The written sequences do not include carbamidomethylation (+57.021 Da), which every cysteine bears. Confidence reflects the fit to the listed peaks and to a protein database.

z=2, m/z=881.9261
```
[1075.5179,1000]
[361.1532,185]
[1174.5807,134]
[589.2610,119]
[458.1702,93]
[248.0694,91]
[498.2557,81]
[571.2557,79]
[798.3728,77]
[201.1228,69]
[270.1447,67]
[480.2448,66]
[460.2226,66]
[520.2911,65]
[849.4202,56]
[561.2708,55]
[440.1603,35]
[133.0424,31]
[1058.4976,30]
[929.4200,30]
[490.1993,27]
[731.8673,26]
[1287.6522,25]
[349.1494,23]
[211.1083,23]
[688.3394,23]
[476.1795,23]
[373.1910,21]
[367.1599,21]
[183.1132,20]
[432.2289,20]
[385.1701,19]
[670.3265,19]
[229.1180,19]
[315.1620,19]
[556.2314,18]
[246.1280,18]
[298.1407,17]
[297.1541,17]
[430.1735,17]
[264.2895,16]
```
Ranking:
1. EVSCLVPESNQK(gg)MK | 85%
PTMs: a diglycine remnant of ubiquitin on K12
Calculated monoisotopic mass: 1761.8390 Da
Mass error: -0.7 ppm
Intensity explained: 82%
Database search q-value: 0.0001
Protein: S-adenosylmethionine-dependent nucleotide dehydratase RSAD2 (Rsad2, Q8CBB9)
Protein's organism: Mus musculus
Residues whose order the peaks leave open: E1-V2, S3-C4, P7-E8, S9-Q11, K12-K14
Annotation: y_3 520.2911; y_6 849.4202; y_8 1075.5179; y_9 1174.5807; y_10 1287.6522; b_2 229.1180; b_4 476.1795; b_5 589.2610; b_6 688.3394; y_8-NH3 1058.4976; b_2-H2O 211.1083; b_3-H2O 298.1407; b_4-H2O 458.1702; b_5-H2O 571.2557; b_6-H2O 670.3265; a_2 201.1228; a_5 561.2708; internal SC 248.0694; internal SCL 361.1532; internal CLV 373.1910; internal VSCL 460.2226; internal PESNQ 556.2314; internal PESNQK(gg) 798.3728; Imm-C(cam) 133.0424

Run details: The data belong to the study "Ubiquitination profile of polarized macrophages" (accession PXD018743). Sample from Mus musculus. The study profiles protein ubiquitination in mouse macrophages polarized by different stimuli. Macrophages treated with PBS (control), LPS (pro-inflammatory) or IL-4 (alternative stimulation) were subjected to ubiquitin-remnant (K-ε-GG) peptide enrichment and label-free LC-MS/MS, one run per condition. Sample details: material: macrophages; treatment: lipopolysaccharide; extract: K-ε-GG ubiquitin remnant peptide enrichment. Cleavage enzyme: trypsin. Fragmentation was carried out by HCD, with Q Exactive as the instrument.